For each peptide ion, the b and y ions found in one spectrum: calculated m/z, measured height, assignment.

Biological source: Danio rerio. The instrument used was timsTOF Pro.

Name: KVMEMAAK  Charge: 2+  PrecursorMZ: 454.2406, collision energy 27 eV
218.1499 18 y(2)
228.1707 21 b(2)
289.1870 37 y(3)
359.2112 20 b(3)
420.2275 50 y(4)
488.2537 52 b(4)
549.2701 26 y(5)
619.2942 18 b(5)
680.3106 100 y(6)
690.3314 14 b(6)
761.3685 12 b(7)
779.3790 23 y(7)

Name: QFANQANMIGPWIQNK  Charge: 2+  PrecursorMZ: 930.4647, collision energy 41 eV
261.1557 25 y(2)
276.1343 20 b(2)
347.1714 15 b(3)
389.2143 74 y(3)
461.2143 25 b(4)
502.2984 100 y(4)
589.2729 26 b(5)
660.3100 29 b(6)
688.3777 5 y(5)
774.3529 16 b(7)
785.4304 23 y(6)
842.4519 54 y(7)
905.3934 25 b(8)
955.5359 27 y(8)
1018.4775 12 b(9)
1075.4989 5 b(10)
1086.5764 15 y(9)
1200.6194 5 y(10)
1271.6565 32 y(11)

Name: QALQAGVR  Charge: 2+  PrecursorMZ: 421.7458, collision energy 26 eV
200.1030 51 b(2)
313.1870 38 b(3)
331.2088 60 y(3)
402.2459 86 y(4)
441.2456 15 b(4)
512.2827 21 b(5)
530.3045 100 y(5)
569.3042 89 b(6)
643.3886 81 y(6)
668.3726 16 b(7)
714.4257 45 y(7)

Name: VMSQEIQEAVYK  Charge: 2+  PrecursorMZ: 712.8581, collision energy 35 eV
231.1162 23 b(2)
310.1761 31 y(2)
318.1482 21 b(3)
409.2445 100 y(3)
480.2816 17 y(4)
575.2494 29 b(5)
609.3243 42 y(5)
737.3828 43 y(6)
850.4669 53 y(7)
945.4346 31 b(8)
979.5095 36 y(8)
1107.5681 17 y(9)
1194.6001 27 y(10)

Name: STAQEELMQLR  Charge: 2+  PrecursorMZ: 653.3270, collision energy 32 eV
388.1827 83 b(4)
416.2616 100 y(3)
517.2253 49 b(5)
547.3021 13 y(4)
660.3862 12 y(5)
789.4287 28 y(6)
918.4713 85 y(7)
1046.5299 77 y(8)
1117.5670 47 y(9)

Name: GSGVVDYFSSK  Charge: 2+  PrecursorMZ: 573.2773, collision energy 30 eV
301.1506 49 b(4)
321.1768 100 y(3)
468.2453 55 y(4)
515.2460 31 b(6)
631.3086 67 y(5)
746.3356 82 y(6)
825.3777 68 b(8)
845.4039 85 y(7)
944.4724 24 y(8)
1001.4938 30 y(9)

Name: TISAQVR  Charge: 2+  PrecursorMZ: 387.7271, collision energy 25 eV
215.1390 32 b(2)
302.1711 31 b(3)
402.2459 26 y(3)
473.2831 18 y(4)
501.2668 37 b(5)
560.3151 100 y(5)
673.3992 45 y(6)

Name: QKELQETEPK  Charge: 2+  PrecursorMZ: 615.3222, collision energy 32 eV
244.1656 100 y(2)
257.1608 34 b(2)
373.2082 38 y(3)
386.2034 75 b(3)
474.2558 93 y(4)
499.2875 15 b(4)
603.2985 67 y(5)
627.3461 18 b(5)
731.3570 92 y(6)
756.3887 82 b(6)
844.4411 62 y(7)
857.4363 34 b(7)
973.4836 33 y(8)
986.4789 56 b(8)
1101.5786 15 y(9)